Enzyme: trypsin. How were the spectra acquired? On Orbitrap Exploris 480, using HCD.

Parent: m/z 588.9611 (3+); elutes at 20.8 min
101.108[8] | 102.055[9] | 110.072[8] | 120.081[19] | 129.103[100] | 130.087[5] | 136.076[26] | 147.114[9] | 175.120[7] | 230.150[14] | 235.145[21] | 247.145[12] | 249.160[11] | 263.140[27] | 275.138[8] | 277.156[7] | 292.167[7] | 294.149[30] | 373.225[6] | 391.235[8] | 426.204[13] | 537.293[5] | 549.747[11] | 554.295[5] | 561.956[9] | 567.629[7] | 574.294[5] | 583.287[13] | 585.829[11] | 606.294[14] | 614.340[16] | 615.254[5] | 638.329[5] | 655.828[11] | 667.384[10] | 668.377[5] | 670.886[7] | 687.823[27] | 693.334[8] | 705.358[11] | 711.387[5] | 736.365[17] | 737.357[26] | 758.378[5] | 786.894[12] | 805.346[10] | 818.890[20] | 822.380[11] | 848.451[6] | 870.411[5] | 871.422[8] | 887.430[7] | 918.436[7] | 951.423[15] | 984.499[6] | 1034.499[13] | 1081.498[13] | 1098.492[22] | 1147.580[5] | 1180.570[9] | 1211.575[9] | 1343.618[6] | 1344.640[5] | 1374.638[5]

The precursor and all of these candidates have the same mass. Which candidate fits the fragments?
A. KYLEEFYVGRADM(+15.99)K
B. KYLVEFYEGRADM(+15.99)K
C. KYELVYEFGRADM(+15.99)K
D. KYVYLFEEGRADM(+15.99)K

KYVYLFEEGRADM(+15.99)K, listed as D.

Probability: 0.99
Assigned peaks:
147.114	y1
294.149	y2
693.334	y6
822.380	y7
951.423	y8
1098.492	y9
549.747	y9++
1211.575	y10
606.294	y10++
1374.638	y11
687.823	y11++
737.357	y12++
818.890	y13++
292.167	b2
391.235	b3
554.295	b4
667.384	b5
736.365	b12++
129.103	y1-H2O
130.087	y1-NH3
230.150	y2-CH4SO
758.378	y7-CH4SO
805.346	y7-NH3
887.430	y8-CH4SO
1034.499	y9-CH4SO
1147.580	y10-CH4SO
574.294	y10-CH4SO++
655.828	y11-CH4SO++
705.358	y12-CH4SO++
786.894	y13-CH4SO++
275.138	b2-NH3
373.225	b3-H2O
101.108	a1
567.629	precursor-CH4SO+++
583.287	precursor-NH3+++
235.145	int. YV-CO
249.160	int. YL-CO
263.140	int. YV
277.156	int. YL
426.204	int. YVY
102.055	immonium E
120.081	immonium F
136.076	immonium Y